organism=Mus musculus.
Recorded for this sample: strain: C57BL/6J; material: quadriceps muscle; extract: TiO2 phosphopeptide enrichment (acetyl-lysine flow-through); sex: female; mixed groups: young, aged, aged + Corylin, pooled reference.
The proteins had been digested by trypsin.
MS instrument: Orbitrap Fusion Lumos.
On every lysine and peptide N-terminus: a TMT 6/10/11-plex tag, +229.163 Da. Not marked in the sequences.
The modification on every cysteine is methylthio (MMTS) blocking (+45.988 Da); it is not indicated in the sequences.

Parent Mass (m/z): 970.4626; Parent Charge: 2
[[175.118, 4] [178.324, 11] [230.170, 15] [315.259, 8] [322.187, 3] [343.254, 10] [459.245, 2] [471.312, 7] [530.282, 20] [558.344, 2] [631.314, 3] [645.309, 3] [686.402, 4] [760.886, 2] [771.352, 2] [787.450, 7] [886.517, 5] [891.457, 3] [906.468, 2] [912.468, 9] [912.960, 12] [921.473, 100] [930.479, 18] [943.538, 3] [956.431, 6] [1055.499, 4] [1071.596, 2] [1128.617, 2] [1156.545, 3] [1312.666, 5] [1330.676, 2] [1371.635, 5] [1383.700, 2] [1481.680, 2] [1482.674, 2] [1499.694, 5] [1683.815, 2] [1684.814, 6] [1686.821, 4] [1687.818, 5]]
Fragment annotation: y1 +R at 175.12, y2 +F at 322.19, y3 +H at 459.25, y4 +A at 530.28, y5 +D at 645.31, b1 +I at 343.25, b2 +Q at 471.31, b3 +S at 558.34, b4 +Q at 686.40, b5 +T at 787.45, b6 +V at 886.52, b7 +G at 943.54, b8 +Q at 1071.60, b9 +G at 1128.62, b12 +S[Phospho]DA at 1481.68, y7-H3PO4 at 771.35, y9-H3PO4 at 956.43, y10-H3PO4 at 1055.50, y11-H3PO4 at 1156.55, y13-H3PO4 at 1371.64, y14-H3PO4 at 1499.69, b11-H3PO4 at 1312.67, b12-H3PO4 at 1383.70, b13-H3PO4++ at 760.89, a1 at 315.26, prec-H3PO4++ at 921.47, whole tag at 230.17, b12 isotope at 1482.67
Rank 1: IQSQTVGQGS[Phospho]DAHFR
Confidence in the match: almost certain
Runners-up: none in contention
Modifications: phosphorylation on S10; Chemical formula: C76[13C]4H128N24[15N]O29P; Precursor mass error: -2.3 ppm; Explained intensity: 75%; Protein match: Titin (Ttn, A2ASS6); Protein positions: 2090-2104; Taxon: Mus musculus; Observed mass: 1938.911 Da; Order not shown by the fragments: none